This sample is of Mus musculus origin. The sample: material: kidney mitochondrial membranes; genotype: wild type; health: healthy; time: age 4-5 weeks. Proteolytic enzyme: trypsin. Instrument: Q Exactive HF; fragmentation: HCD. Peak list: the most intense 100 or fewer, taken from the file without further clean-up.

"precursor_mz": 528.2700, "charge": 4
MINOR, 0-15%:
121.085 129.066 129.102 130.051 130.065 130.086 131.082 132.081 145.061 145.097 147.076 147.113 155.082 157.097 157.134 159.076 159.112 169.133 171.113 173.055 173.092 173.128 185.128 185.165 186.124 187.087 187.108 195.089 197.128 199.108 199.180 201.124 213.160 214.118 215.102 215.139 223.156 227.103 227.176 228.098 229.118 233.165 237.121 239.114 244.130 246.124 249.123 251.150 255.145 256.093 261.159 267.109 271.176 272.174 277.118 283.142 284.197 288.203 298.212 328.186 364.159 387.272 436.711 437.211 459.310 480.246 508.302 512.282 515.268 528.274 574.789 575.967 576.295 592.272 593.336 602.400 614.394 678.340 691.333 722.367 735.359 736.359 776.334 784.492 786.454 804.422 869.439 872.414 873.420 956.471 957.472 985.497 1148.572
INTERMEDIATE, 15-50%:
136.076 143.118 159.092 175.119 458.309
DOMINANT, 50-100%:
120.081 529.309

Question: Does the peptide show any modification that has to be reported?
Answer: Nope.

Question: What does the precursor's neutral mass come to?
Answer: It is 2109.051 Da, since (m/z − 1.00728) × 4 gives that value.

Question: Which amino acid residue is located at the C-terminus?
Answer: Arginine, R.

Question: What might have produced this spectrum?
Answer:
1) ASPEHIDVIYLHGYGWPR, firm, 99%

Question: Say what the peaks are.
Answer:
131.082: a2
136.076: Imm-Y
159.076: b2
159.092: Imm-W
175.119: y1
255.145: y2-NH3
272.174: y2
328.186: int. IDV
364.159: int. PEH
436.711: y7^2
437.211: y7^2 iso1
515.268: y4
574.789: y9^2
575.967: y14^3
592.272: int. PEHID
678.340: y5
735.359: y6
736.359: y6 iso1
872.414: y7
873.420: y7 iso1
985.497: y8
1148.572: y9

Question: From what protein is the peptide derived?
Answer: Peroxisomal bifunctional enzyme (Ehhadh, Q9DBM2), residues 636 to 653.

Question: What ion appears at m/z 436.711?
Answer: m/z 436.711, ion y7^2, the last 7 residues (HGYGWPR), charge 2+.